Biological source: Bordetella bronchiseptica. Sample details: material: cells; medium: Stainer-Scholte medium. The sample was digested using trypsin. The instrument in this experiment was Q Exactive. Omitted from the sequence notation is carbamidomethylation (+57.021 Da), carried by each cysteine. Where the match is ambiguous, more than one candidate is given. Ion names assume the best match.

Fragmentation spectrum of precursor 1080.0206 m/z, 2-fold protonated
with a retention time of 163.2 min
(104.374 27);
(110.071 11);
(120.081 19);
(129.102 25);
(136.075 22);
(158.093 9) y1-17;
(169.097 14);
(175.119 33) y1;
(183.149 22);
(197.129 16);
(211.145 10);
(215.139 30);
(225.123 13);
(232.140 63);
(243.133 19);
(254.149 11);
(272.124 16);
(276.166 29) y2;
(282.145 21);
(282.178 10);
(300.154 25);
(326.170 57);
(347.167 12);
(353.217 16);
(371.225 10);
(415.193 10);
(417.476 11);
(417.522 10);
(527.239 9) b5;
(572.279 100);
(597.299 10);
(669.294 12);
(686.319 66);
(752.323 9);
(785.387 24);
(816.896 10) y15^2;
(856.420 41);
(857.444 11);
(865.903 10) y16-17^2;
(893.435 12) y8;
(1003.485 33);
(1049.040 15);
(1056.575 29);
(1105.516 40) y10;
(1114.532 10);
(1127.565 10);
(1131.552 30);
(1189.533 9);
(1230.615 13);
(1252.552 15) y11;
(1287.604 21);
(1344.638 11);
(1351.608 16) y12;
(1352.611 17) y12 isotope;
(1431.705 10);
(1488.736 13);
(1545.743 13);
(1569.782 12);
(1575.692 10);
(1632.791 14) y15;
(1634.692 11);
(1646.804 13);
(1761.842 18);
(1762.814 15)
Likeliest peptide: NSPIDPAIVM[Oxidation]PDVQSSTDTR
How sure: 90%
Monoisotopic mass: 2158.0212 Da
Error: +2.5 ppm
Intensity explained: 17%
Cleavages seen: 7 of 19
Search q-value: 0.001
From protein: GTP cyclohydrolase FolE2 (folE2, Q7WL36)
Observed mass: 2158.027 Da